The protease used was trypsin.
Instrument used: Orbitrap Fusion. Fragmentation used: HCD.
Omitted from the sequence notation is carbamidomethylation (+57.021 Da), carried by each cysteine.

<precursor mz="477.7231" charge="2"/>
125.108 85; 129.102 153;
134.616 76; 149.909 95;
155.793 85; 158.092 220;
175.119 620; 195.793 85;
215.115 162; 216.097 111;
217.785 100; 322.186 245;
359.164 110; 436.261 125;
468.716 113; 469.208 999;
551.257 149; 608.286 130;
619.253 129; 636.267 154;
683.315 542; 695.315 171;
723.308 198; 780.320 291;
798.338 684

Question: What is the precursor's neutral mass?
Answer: 953.432 Da; that is (m/z − 1.00728) times 2.

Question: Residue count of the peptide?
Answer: Number of residues: 9.

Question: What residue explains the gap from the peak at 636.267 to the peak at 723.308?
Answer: The interval measures 87.041 and matches serine (S), residue mass 87.032.

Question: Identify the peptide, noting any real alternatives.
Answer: RDGSYGSGR
Confidence in the match: 99%

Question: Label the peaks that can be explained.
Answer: y1-NH3 158.092 | y1 175.119 | y2-NH3 215.115 | y4-NH3 359.164 | p-H2O^2 468.716 | p-NH3^2 469.208 | y6-H2O 608.286 | b6-NH3 619.253 | b6 636.267 | y7 683.315 | a7 695.315 | b7 723.308 | b8 780.320 | y8 798.338

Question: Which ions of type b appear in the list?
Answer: b6, b7 and b8.

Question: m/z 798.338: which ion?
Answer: m/z 798.338, ion y8, the last 8 residues (DGSYGSGR), charge 1+.

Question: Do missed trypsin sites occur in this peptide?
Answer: After R1; 1 in total.

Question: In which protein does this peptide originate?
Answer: Serine/arginine-rich splicing factor 4 (SRSF4, Q08170), residues 75 to 83.